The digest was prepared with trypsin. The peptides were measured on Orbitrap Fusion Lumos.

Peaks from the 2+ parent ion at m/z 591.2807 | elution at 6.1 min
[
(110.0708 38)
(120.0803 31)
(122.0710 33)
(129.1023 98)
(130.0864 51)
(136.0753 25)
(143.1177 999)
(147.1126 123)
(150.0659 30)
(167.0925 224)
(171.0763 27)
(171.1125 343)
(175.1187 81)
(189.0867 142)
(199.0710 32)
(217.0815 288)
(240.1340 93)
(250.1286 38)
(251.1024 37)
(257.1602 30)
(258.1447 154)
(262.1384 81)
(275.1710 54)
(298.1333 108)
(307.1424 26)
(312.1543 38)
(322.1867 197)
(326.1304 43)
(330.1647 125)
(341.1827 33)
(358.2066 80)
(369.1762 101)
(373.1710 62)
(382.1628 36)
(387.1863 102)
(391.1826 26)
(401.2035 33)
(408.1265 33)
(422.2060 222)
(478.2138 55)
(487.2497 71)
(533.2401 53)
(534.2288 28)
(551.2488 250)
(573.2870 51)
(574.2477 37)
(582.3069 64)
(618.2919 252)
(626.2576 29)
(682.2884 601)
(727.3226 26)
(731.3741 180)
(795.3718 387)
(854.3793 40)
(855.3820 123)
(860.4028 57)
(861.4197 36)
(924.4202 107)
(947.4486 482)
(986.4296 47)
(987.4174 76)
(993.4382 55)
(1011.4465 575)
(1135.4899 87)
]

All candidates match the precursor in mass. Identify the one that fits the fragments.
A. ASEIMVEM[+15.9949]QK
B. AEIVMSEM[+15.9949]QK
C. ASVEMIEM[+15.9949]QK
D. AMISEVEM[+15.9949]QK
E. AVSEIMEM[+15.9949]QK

Pick E, AVSEIMEM[+15.9949]QK.

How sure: 99%
Annotated peaks: 147.11: y1 +K | 275.17: y2 +Q | 422.21: y3 +M[+15.9949] | 551.25: y4 +E | 682.29: y5 +M | 795.37: y6 +I | 924.42: y7 +E | 1011.45: y8 +S | 171.11: b2 +AV | 258.14: b3 +S | 387.19: b4 +E | 129.10: y1-H2O | 130.09: y1-NH3 | 257.16: y2-H2O | 358.21: y3-CH4SO | 487.25: y4-CH4SO | 533.24: y4-H2O | 618.29: y5-CH4SO | 731.37: y6-CH4SO | 947.45: y8-CH4SO | 993.44: y8-H2O | 240.13: b3-H2O | 369.18: b4-H2O | 143.12: a2 | 189.09: internal-SE-CO | 199.07: internal-SE-H2O | 217.08: internal-SE | 312.15: internal-SEI-H2O | 330.16: internal-SEI | 408.13: internal-MEM[+15.9949]